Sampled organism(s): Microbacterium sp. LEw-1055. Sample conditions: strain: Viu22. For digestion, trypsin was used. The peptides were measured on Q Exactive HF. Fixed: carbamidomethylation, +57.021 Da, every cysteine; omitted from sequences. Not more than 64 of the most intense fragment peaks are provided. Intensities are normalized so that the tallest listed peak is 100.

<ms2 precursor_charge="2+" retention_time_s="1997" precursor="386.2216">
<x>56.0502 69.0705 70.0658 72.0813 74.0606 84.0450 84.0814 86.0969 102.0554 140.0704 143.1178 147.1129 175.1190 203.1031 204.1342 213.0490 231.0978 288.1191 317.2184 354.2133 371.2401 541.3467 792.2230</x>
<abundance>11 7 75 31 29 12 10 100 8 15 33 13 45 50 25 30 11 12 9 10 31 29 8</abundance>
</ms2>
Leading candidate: TEGLPVR
Match probability: 0.95
PTMs: none
Formula: C33H58N10O11
Theoretical neutral mass: 770.4287 Da
Error: -0.0 ppm
Observed mass: 770.429 Da
Fragment ions: imm. P 70.0658 | imm. V 72.0813 | a1 74.0606 | imm. E-H2O 84.0450 | imm. L/I 86.0969 | imm. E 102.0554 | y1 175.1190 | a2 203.1031 | b2 231.0978 | b3 288.1191 | y3-NH3 354.2133 | y3 371.2401 | y5 541.3467